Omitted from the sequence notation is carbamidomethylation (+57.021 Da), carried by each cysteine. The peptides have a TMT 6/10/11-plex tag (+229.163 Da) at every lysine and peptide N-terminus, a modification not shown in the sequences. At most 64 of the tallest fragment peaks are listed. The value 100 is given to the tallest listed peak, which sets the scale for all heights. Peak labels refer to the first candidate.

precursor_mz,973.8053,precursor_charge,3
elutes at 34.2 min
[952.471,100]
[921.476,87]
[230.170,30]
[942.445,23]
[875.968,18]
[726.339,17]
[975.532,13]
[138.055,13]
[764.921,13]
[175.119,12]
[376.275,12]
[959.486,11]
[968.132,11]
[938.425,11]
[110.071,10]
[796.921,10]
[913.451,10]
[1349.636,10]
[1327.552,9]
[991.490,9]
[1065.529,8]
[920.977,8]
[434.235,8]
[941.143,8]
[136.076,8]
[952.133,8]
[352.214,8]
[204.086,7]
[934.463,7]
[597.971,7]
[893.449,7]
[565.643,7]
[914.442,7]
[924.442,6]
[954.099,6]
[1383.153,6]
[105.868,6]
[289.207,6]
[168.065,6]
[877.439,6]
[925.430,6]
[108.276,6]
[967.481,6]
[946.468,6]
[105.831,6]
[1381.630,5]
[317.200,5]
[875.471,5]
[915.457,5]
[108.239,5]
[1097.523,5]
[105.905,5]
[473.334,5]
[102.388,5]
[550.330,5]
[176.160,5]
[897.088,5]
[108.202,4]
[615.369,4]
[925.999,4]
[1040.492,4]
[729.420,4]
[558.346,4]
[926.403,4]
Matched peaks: 175.12 is y1 +R, 434.24 is y4 +ATS, 726.34 is y6 +YE, 938.43 is y8 +PD, 1327.55 is y11 +CTQ, 317.20 is b1 +S, 991.49 is b7, 796.92 is b10^2 +KED, 1097.52 is b15^2, 289.21 is a1, 968.13 is precursor-NH3^3, 136.08 is imm. Y, 230.17 is cleaved tag
Putative peptide: SM(ox)TQLQGKEDCTQPDYEATSR (strong, 90%)
PTMs: oxidation on M2
Calculated monoisotopic mass: 2918.3792 Da
Mass error: +5.1 ppm
Matched intensity: 21%
Source protein: Hydroxyproline dehydrogenase (Prodh2, Q8VCZ9)
Protein positions: 313-333
Species: Mus musculus
Order not fixed by the main ion series: M2-G7, K8-D10, C11-Q13, P14-D15, Y16-E17, A18-S20

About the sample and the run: The sample material stems from Mus musculus. The study maps protein phosphorylation in mouse liver at day 5 after partial hepatectomy, the termination phase of liver regeneration. It compares this with control liver. Samples were TMT-labelled and pooled, fractionated by high-pH reverse-phase chromatography, and phosphopeptides were enriched before LC-MS/MS. Digest: trypsin. Peptides were fragmented with HCD and the spectra were recorded on Q Exactive Plus.